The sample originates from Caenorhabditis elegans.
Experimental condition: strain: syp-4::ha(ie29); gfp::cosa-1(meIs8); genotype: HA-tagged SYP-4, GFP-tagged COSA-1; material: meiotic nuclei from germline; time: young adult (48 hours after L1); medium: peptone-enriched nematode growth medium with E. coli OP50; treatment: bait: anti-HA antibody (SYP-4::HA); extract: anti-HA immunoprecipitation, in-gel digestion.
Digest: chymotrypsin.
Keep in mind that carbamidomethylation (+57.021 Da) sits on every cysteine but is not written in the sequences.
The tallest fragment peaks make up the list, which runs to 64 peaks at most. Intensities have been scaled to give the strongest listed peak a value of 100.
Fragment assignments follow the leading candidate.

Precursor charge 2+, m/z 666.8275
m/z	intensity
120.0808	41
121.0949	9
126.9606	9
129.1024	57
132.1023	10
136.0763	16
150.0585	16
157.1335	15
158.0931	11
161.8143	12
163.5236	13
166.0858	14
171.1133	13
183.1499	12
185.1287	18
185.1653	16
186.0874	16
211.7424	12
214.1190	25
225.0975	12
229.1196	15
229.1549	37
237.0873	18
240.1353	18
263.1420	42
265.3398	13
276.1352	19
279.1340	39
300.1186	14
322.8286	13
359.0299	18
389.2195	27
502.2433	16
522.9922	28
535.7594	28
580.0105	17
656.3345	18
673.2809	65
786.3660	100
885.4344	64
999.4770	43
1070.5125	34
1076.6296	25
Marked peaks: 150.0585 = y1; 240.1353 = b2-H2O; 263.1420 = y2; 535.7594 = b10 2+; 673.2809 = b6; 786.3660 = b7; 885.4344 = b8; 999.4770 = b9; 1070.5125 = b10
Best candidate: KEADNDIVNAIM
Estimated confidence: confident
PTMs: none
Calculated mass: 1331.6391 Da
Mass error: +1.0 ppm
Cleavages seen: 6 of 11
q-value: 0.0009